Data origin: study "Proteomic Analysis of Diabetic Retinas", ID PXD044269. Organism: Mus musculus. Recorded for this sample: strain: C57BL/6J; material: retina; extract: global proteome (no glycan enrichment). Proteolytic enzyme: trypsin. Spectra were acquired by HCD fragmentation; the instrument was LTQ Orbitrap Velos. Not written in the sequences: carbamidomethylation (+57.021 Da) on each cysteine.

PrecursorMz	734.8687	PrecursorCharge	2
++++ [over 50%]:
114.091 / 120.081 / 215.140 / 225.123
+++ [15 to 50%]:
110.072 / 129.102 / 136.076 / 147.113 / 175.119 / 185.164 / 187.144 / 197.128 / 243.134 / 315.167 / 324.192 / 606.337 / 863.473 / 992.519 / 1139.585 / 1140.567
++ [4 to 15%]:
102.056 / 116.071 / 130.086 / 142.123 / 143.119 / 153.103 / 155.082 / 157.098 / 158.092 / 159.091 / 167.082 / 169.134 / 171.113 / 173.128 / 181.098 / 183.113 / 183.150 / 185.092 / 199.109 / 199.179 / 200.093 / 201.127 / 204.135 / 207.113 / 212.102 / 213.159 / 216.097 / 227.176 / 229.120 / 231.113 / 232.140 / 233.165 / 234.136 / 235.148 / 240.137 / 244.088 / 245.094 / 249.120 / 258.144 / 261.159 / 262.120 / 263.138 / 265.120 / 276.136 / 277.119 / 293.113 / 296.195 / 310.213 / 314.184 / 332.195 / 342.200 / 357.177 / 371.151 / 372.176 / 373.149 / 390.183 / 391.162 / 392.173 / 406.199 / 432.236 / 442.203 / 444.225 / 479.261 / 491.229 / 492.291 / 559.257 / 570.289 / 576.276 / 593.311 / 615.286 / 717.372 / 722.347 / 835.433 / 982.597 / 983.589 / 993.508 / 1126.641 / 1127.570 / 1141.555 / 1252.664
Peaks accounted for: b2-H2O at 225.123, a1 at 114.091, a2 at 215.140, immonium F at 120.081, y1-H2O at 129.102, immonium Y at 136.076, b2 at 243.134, b3-H2O at 324.192, y1 at 147.113, y3-NH3 at 315.167, y4 at 479.261, y2 at 204.135, y1-NH3 at 130.086, y5 at 593.311, y3 at 332.195, y3-H2O at 314.184, ENF-H2O internal at 373.149, y7 at 835.433, y6 at 722.347, ENF internal at 391.162, LEN internal at 357.177, ELE internal at 372.176, YEL internal at 406.199, immonium E at 102.056, b3 at 342.200, y5-NH3 at 576.276
Assignment: [Acetyl]-VTVYELENFQGK
Posterior probability: 0.85
Lower-ranked matches: none of these [0.15]
Bond coverage: 9 of 11
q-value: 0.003
From protein: Beta-crystallin B3 (Crybb3, Q9JJU9)
Neutral mass: 1467.723 Da
Order not shown by the fragments: V1-T2, Y4-E5